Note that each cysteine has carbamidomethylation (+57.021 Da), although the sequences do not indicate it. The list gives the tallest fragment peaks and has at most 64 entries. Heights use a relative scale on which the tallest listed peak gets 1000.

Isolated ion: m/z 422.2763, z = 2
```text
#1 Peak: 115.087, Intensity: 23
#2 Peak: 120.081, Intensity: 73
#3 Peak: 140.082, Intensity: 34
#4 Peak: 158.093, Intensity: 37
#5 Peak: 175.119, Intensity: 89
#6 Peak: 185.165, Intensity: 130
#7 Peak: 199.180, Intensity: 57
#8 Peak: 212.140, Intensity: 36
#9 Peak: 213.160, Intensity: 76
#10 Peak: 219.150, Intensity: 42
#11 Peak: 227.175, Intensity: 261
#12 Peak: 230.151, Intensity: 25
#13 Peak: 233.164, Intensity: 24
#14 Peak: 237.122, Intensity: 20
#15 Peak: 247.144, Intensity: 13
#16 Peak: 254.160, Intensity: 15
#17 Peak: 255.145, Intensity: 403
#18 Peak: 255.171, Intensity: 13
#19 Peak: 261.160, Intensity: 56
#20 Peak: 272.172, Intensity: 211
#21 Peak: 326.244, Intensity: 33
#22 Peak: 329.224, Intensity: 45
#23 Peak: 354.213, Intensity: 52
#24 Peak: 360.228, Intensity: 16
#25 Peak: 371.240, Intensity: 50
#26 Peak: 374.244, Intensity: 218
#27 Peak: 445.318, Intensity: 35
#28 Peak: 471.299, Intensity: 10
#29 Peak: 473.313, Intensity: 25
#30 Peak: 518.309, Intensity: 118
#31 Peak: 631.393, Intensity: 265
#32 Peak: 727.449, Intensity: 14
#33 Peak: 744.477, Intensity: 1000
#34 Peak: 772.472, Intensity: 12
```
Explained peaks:
- y1, 175.119
- y2, 272.172
- y3, 371.240
- y4, 518.309
- y5, 631.393
- y6, 744.477
- b2, 213.160
- b3, 326.244
- b4, 473.313
- y1-NH3, 158.093
- y2-H2O, 254.160
- y2-NH3, 255.145
- y3-NH3, 354.213
- y6-NH3, 727.449
- a2, 185.165
- a4, 445.318
- LL-CO internal, 199.180
- FV-CO internal, 219.150
- LL internal, 227.175
- LF-CO internal, 233.164
- FV internal, 247.144
- LF internal, 261.160
- LFV internal, 360.228
- LLF internal, 374.244
- imm(F), 120.081
Top candidate: [Dimethyl]-ALLFVPR
Est. probability: 0.90
Also possible: nothing close
PTMs: dimethylation on the N-terminus
Monoisotopic mass: 842.5378 Da
Precursor mass error: +0.3 ppm
Intensity explained: 94%
Bonds covered: 6 of 6
Protein: Heat shock protein HSP 90-alpha (Hsp90aa1, P07901)
Location: 340-346
Measured neutral mass: 842.538 Da

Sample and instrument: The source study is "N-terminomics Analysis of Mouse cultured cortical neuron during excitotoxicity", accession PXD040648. Material from Mus musculus was analysed. RIPA lysates, acetone precipitation, reduction/alkylation, light/heavy formaldehyde dimethylation, 1:1 mixing, trypsin digestion, polyglycerol-aldehyde negative selection of N-terminal peptides (TAILS), SDB-RPS desalting, fractionation, LC-MS/MS on LTQ-Orbitrap. Sample details: strain: C57BL/6; material: primary cortical neurons (embryonic, 7 days in vitro); medium: neurobasal medium with B27; extract: N-terminal peptide enrichment (TAILS); fraction: fraction 1. Enzymatic digestion was performed using trypsin. For these measurements the instrument was LTQ Orbitrap and fragmentation was done by HCD.